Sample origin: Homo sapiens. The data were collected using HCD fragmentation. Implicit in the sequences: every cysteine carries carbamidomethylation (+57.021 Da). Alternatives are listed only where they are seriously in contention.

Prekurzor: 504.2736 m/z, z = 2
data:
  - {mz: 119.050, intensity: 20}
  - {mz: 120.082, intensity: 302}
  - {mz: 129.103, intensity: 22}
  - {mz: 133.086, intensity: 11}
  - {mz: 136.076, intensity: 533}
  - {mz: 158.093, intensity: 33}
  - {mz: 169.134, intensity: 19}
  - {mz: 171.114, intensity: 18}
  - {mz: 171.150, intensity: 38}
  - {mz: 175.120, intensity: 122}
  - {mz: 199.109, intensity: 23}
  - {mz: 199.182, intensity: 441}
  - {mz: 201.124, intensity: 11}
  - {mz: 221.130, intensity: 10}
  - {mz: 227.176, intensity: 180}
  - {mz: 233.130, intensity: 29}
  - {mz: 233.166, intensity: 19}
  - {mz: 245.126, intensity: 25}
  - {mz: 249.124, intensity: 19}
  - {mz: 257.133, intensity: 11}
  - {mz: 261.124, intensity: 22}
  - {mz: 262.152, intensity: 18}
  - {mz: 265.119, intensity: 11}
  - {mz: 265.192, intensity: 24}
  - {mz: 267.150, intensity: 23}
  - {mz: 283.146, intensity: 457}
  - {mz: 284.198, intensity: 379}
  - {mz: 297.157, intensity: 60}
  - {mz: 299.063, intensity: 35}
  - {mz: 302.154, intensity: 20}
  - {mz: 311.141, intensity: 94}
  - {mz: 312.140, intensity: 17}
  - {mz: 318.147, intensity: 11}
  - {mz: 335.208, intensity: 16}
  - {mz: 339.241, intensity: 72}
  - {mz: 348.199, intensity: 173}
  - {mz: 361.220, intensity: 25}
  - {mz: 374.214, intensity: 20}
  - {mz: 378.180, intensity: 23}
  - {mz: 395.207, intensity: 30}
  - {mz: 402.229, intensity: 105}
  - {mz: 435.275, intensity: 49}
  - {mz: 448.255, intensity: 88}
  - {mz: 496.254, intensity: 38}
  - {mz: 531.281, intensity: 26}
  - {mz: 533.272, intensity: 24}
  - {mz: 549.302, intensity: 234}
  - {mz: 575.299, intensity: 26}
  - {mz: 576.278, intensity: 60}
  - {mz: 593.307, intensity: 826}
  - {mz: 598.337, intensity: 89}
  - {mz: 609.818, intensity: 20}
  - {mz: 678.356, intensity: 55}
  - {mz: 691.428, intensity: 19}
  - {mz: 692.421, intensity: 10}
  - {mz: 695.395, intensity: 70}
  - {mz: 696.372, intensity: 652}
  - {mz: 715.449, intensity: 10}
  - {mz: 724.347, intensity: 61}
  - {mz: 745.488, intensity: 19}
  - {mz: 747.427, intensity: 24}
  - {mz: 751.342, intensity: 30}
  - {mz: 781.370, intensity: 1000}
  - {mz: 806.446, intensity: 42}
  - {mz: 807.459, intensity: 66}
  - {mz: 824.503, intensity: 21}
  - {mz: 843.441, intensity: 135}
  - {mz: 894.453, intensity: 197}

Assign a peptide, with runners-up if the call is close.
  ILGMPTYGR [confident, 99%]

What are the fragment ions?
175.120 is y1 | 395.207 is y3 | 496.254 is y4 | 593.307 is y5 | 297.157 is y5^2 | 724.347 is y6 | 781.370 is y7 | 894.453 is y8 | 227.176 is b2 | 284.198 is b3 | 158.093 is y1-NH3 | 378.180 is y3-NH3 | 575.299 is y5-H2O | 576.278 is y5-NH3 | 199.182 is a2 | 171.114 is internal LG | 199.109 is internal PT | 265.119 is internal TY | 302.154 is internal LGM | 136.076 is Y immonium

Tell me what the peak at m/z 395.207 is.
m/z: 395.207 | Ion: y3 | Description: the last 3 residues (YGR), charge 1+

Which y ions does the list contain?
y1, y3, y4, y5, y6, y7 and y8.